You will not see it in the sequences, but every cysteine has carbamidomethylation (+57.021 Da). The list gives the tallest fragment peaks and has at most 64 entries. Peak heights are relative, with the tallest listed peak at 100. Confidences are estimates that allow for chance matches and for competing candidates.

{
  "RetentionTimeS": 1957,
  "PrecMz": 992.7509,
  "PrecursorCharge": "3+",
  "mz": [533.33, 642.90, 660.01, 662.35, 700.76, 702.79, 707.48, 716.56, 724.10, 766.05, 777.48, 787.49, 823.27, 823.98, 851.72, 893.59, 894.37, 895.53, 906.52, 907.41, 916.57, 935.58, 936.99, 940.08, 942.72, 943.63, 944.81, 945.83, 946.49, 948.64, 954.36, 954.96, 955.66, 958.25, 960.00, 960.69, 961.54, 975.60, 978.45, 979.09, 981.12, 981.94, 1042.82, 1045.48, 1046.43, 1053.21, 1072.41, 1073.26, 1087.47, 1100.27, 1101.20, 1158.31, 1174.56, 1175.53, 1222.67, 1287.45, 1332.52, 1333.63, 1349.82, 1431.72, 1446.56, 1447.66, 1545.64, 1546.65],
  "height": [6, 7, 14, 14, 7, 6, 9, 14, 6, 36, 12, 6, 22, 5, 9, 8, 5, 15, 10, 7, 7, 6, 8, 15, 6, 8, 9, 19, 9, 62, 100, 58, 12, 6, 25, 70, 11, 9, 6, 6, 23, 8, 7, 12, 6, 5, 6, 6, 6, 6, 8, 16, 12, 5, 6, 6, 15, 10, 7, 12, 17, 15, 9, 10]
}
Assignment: KREDEEEEEGSIVNGSTT[Phospho]EDEEQTR, 70%; KREDEEEEEGSIVNGS[Phospho]TTEDEEQTR, 15%; KREDEEEEEGSIVNGST[Phospho]TEDEEQTR, 10%
From protein: Nexilin (Nexn, Q7TPW1); Neutral mass: 2975.231 Da
Fragment ions for the leading candidate: 533.33 y4 | 662.35 y5 | 777.48 y6 | 906.52 y7 | 1087.47 y8 | 1332.52 y11 | 1446.56 y12 | 1545.64 y13 | 787.49 b6 | 916.57 b7 | 1045.48 b8 | 1174.56 b9 | 660.01 b11^2+ | 1431.72 b12 | 716.56 b12^2+ | 766.05 b13^2+ | 823.27 b14^2+ | 851.72 b15^2+ | 945.83 b17^2+ | 1158.31 b20^2+ | 1222.67 b21^2+ | 707.48 b12-H2O^2+ | 907.41 y7 iso1 | 1333.63 y11 iso1 | 1546.65 y13 iso1

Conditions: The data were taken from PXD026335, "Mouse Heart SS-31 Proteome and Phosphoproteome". Species: Mus musculus. Recorded for this sample: material: heart; extract: phosphopeptide enrichment (Fe-IMAC); method: LTQ Orbitrap Velos, CID ion trap MS/MS. Protease used: trypsin. Dissociation method: CID. Low-resolution MS/MS; allow 0.5 m/z on fragment masses.